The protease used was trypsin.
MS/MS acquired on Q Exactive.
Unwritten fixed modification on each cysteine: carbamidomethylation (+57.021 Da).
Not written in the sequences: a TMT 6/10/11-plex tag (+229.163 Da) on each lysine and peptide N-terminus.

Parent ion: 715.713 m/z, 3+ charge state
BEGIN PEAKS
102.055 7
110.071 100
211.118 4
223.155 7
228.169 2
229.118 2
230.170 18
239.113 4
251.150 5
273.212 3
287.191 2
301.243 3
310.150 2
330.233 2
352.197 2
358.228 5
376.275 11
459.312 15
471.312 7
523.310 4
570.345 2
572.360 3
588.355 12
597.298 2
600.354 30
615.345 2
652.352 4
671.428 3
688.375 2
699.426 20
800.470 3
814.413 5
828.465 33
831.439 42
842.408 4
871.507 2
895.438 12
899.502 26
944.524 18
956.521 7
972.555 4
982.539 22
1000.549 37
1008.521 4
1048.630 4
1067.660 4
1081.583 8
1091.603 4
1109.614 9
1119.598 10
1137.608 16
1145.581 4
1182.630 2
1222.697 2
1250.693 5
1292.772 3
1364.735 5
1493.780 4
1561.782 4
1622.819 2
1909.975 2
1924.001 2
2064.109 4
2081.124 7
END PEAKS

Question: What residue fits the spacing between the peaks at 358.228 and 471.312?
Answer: The difference is 113.084, which corresponds to leucine or isoleucine (L/I), residue mass 113.084.

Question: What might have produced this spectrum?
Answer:
  GALEVEATHINEEM[Oxidation]K, very strong, 99%

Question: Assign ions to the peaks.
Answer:
376.275 → y1
523.310 → y2
652.352 → y3
895.438 → y5
1008.521 → y6
1145.581 → y7
287.191 → b1
358.228 → b2
471.312 → b3
600.354 → b4
699.426 → b5
828.465 → b6
899.502 → b7
1000.549 → b8
1137.608 → b9
1250.693 → b10
1364.735 → b11
1493.780 → b12
1622.819 → b13
459.312 → y2-CH4SO
588.355 → y3-CH4SO
831.439 → y5-CH4SO
944.524 → y6-CH4SO
1081.583 → y7-CH4SO
1182.630 → y8-CH4SO
982.539 → b8-H2O
1119.598 → b9-H2O
330.233 → a2
572.360 → a4
671.428 → a5
800.470 → a6
871.507 → a7
972.555 → a8
1109.614 → a9
1222.697 → a10
211.118 → int(TH-CO)
223.155 → int(HI-CO)
229.118 → int(EV)
239.113 → int(TH)
251.150 → int(HI)
310.150 → int(ATH)
352.197 → int(THI)
102.055 → immonium E
110.071 → immonium H
230.170 → cleaved tag

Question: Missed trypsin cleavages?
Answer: Missed sites: 0.

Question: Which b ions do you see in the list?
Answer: b1, b2, b3, b4, b5, b6, b7, b8, b9, b10, b11, b12 and b13.